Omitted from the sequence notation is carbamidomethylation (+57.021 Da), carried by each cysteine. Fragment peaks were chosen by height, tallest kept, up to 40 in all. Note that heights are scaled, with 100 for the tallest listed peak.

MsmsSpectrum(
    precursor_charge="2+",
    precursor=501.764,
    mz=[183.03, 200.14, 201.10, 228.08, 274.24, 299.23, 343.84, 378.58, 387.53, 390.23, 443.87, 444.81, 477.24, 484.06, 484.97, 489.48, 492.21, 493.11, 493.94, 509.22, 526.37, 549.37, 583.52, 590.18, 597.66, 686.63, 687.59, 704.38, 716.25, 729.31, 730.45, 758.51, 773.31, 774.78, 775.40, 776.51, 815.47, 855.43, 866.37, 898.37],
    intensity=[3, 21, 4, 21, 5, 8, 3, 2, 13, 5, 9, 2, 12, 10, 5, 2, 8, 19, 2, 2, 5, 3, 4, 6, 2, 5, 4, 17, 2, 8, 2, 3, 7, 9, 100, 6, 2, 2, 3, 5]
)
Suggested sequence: NIANLSGGEK
Posterior probability: 99%
Close rivals: none
Theoretical neutral mass: 1001.5142 Da; Intensity explained: 62%; Backbone bonds with an ion: 4 of 9; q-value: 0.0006
Fragment assignments: y8 at 775.40 | a2 at 200.14 | b2 at 228.08 | precursor-H2O 2+ at 493.11 | y7 at 704.38 | y5 at 477.24 | b3 at 299.23 | y8 iso1 at 776.51 | b5 at 526.37 | y4 at 390.23 | b5-NH3 at 509.22

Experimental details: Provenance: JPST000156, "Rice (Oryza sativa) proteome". The biological source of the sample is Oryza sativa. The protein sample was treated with trypsin for digestion. The mass spectrometer was LTQ Orbitrap. Fragment m/z values are accurate only to about 0.5.